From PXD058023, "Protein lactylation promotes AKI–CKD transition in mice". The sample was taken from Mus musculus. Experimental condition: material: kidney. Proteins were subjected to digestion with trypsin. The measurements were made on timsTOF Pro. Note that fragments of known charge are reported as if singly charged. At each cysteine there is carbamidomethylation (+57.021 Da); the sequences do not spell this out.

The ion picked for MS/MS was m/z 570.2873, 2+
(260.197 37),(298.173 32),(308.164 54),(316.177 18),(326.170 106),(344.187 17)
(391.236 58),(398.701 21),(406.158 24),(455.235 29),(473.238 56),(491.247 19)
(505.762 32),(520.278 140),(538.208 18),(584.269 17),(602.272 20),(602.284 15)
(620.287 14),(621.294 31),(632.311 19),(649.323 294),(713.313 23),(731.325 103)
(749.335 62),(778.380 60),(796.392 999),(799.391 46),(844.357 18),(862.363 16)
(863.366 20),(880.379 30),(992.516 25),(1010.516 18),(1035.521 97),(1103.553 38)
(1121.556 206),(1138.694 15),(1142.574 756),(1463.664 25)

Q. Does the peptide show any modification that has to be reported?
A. Yes. On the peptide: hydroxyisobutyrylation on K2.

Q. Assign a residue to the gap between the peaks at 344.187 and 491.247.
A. Delta = 147.060; match: phenylalanine (F) (residue mass 147.068).

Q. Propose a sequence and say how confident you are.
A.
#1 EK[hydroxyisobutyryl]FEEMIK (90%)

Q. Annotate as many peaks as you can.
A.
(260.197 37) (y2),(298.173 32) (n/a),(308.164 54) (n/a),(316.177 18) (n/a),(326.170 106) (b2-H2O),(344.187 17) (b2)
(391.236 58) (y3),(398.701 21) (y6^2),(406.158 24) (internal-FEE),(455.235 29) (n/a),(473.238 56) (b3-H2O),(491.247 19) (b3)
(505.762 32) (y7^2),(520.278 140) (y4),(538.208 18) (n/a),(584.269 17) (n/a),(602.272 20) (n/a),(602.284 15) (b4-H2O)
(620.287 14) (b4),(621.294 31) (n/a),(632.311 19) (n/a),(649.323 294) (y5),(713.313 23) (n/a),(731.325 103) (b5-H2O)
(749.335 62) (b5),(778.380 60) (y6-H2O),(796.392 999) (y6),(799.391 46) (n/a),(844.357 18) (n/a),(862.363 16) (b6-H2O)
(863.366 20) (b6-NH3),(880.379 30) (b6),(992.516 25) (y7-H2O),(1010.516 18) (y7),(1035.521 97) (n/a),(1103.553 38) (n/a)
(1121.556 206) (n/a),(1138.694 15) (n/a),(1142.574 756) (n/a),(1463.664 25) (n/a)

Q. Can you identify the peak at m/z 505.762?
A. m/z 505.762 represents y7^2, namely the last 7 residues (KFEEMIK), charge 2+.